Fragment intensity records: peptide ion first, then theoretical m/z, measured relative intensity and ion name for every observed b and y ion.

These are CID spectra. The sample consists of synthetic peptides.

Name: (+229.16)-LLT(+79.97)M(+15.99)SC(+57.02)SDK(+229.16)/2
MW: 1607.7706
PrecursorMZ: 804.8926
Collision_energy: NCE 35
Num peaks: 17
343.25 22 b1
376.28 100 y1
456.34 30 b2
491.30 6 y2
577.23 2 y7(2+)
578.33 12 y3
637.35 6 b3
738.37 34 y4
784.39 11 b4
825.40 36 y5
871.42 4 b5
972.43 97 y6
1031.45 3 b6
1118.48 4 b7
1153.45 14 y7
1233.51 50 b8
1266.53 6 y8

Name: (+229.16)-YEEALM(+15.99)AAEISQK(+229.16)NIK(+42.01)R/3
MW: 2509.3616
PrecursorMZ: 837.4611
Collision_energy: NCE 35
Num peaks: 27
286.68 9 y4(2+)
345.22 30 y2
458.31 7 y3
465.31 31 y5(2+)
522.28 52 b2
529.34 35 y6(2+)
572.35 83 y4
629.40 52 y8(2+)
651.32 31 b3
722.36 100 b4
764.95 50 y11(2+)
929.61 22 y5
930.53 61 y14(2+)
970.02 7 b13(2+)
982.48 18 b6
995.05 34 y15(2+)
1027.04 61 b14(2+)
1053.51 10 b7
1057.67 6 y6
1059.57 9 y16(2+)
1083.58 63 b15(2+)
1144.70 99 y7
1168.63 54 b16(2+)
1253.59 23 b9
1386.83 13 y9
1453.71 5 b11
1528.90 6 y11

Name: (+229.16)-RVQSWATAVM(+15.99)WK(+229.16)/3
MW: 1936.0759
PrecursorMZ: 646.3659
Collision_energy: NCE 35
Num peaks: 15
355.20 10 y3(2+)
376.28 33 y1
479.28 14 b6(2+)
529.80 24 b7(2+)
562.36 57 y2
565.32 76 b8(2+)
614.85 100 b9(2+)
619.33 19 y8(2+)
688.37 62 b10(2+)
709.39 33 y3
781.41 14 b11(2+)
808.46 14 y4
879.50 5 y5
957.55 5 b6
1129.63 10 b8

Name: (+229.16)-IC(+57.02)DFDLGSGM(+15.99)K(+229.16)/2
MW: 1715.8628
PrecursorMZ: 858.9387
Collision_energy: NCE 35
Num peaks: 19
343.25 19 b1
376.28 10 y1
503.28 5 b2
580.33 4 y3
618.31 90 b3
667.36 3 y4
724.39 14 y5
765.38 7 b4
837.47 69 y6
880.41 100 b5
952.50 6 y7
993.49 18 b6
1050.51 6 b7
1099.57 45 y8
1137.54 5 b8
1194.57 3 b9
1214.59 4 y9
1341.60 5 b10
1374.62 15 y10

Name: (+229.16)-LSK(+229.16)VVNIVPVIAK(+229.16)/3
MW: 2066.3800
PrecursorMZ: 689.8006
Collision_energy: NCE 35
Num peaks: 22
376.28 4 y1
378.76 5 y5(2+)
430.29 2 b2
443.81 2 b4(2+)
447.31 6 y2
493.34 7 b5(2+)
550.37 13 b6(2+)
560.40 9 y3
606.91 41 b7(2+)
656.44 100 b8(2+)
659.47 4 y4
704.97 2 b9(2+)
754.50 5 b10(2+)
756.52 73 y5
811.04 5 b11(2+)
846.56 2 b12(2+)
855.59 4 y6
863.07 1 y12(2+)
968.67 1 y7
1082.71 2 y8
1212.81 2 b7
1311.88 4 b8

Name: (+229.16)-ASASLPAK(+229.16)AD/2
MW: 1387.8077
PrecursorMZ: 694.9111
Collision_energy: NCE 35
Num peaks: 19
301.21 13 b1
388.24 15 b2
459.28 15 b3
465.78 2 y7(2+)
501.30 1 y8(2+)
544.81 7 y9(2+)
546.31 46 b4
562.34 8 y3
592.87 81 b8(2+)
628.39 77 b9(2+)
633.38 8 y4
659.39 54 b5
730.43 100 y5
756.45 3 b6
827.48 6 b7
843.51 16 y6
930.55 23 y7
1001.58 11 y8
1088.61 20 y9

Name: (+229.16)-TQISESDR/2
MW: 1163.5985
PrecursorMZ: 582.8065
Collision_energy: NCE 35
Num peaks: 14
175.12 26 y1
290.15 2 y2
331.22 9 b1
377.18 42 y3
459.28 20 b2
506.22 4 y4
572.36 23 b3
593.25 8 y5
659.39 17 b4
706.34 10 y6
788.44 51 b5
834.40 15 y7
875.47 9 b6
990.49 100 b7

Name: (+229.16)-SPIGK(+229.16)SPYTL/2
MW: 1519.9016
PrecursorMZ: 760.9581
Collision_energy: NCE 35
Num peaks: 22
233.15 3 y2
317.20 45 b1
396.21 1 y3
414.26 2 b2
471.31 29 b5(2+)
493.27 6 y4
514.83 34 b6(2+)
527.34 16 b3
554.33 3 y8(2+)
563.36 4 b7(2+)
580.30 5 y5
584.36 5 b4
602.86 30 y9(2+)
644.89 74 b8(2+)
695.41 100 b9(2+)
937.56 7 y6
941.62 14 b5
994.58 34 y7
1028.65 17 b6
1107.66 5 y8
1204.71 88 y9
1288.77 1 b8

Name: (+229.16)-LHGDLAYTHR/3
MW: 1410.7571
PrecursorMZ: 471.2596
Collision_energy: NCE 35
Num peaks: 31
175.12 11 y1
207.12 2 y3(2+)
240.66 11 b2(2+)
269.17 6 b3(2+)
288.65 8 y4(2+)
312.18 9 y2
324.17 4 y5(2+)
326.68 94 b4(2+)
343.25 5 b1
380.71 25 y6(2+)
383.23 84 b5(2+)
413.23 35 y3
418.75 100 b6(2+)
438.22 2 y7(2+)
466.73 6 y8(2+)
480.31 11 b2
500.28 9 b7(2+)
535.26 2 y9(2+)
537.33 3 b3
550.80 3 b8(2+)
576.29 97 y4
619.33 8 b9(2+)
647.33 55 y5
652.36 33 b4
760.41 13 y6
765.45 4 b5
836.48 9 b6
875.44 3 y7
932.46 2 y8
999.55 1 b7
1100.59 1 b8

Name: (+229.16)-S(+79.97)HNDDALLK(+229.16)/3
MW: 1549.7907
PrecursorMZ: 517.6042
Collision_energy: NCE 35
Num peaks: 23
245.18 2 y2(2+)
301.73 3 y3(2+)
324.64 4 b3(2+)
376.28 63 y1
382.15 8 b4(2+)
439.67 30 b5(2+)
452.27 2 y6(2+)
475.18 100 b6(2+)
489.36 90 y2
509.29 10 y7(2+)
531.73 82 b7(2+)
534.23 1 b2
577.82 1 y8(2+)
588.27 37 b8(2+)
602.44 21 y3
648.27 1 b3
673.48 7 y4
763.30 1 b4
788.51 4 y5
878.32 3 b5
903.53 1 y6
949.36 5 b6
1062.45 1 b7